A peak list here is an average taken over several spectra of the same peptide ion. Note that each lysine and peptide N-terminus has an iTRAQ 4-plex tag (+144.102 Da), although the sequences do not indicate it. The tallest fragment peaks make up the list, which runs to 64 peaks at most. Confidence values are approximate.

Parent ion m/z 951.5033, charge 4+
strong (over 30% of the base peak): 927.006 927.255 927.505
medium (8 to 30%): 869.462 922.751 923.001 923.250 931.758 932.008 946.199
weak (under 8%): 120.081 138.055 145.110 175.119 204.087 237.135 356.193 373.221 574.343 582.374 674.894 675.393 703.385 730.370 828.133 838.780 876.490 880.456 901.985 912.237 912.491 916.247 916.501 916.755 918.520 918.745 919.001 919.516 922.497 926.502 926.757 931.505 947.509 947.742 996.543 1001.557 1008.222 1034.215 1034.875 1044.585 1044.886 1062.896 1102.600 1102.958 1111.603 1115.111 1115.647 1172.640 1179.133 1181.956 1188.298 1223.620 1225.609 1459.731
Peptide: SVSREPS[+79.9663]PILRPNLEGSGLLPRPVFSWSFPTR (90%)
Modifications: phosphorylation on S7; Intensity explained: 69%; Protein: E3 ubiquitin-protein ligase TRIM56 (Trim56, Q80VI1); Species: Mus musculus
What each peak is:
| m/z | ion |
|---|---|
| 120.081 | imm. F |
| 145.110 | whole tag |
| 175.119 | y1 |
| 356.193 | y3-17 |
| 373.221 | y3 |
| 574.343 | b4 |
| 674.894 | b11-98^2+ |
| 675.393 | a5 |
| 703.385 | b5 |
| 730.370 | y12-17^2+ |
| 869.462 | b7-98 |
| 927.006 | prec-98^4+ |
| 927.255 | prec-98^4+ isotope |
| 927.505 | prec-98^4+ 2nd isotope |
| 946.199 | y25^3+ |
| 1034.215 | y27^3+ |
| 1179.133 | y21^2+ |
| 1223.620 | y10 |
| 1459.731 | y12-17 |

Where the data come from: Sample from Mus musculus. These are HCD spectra.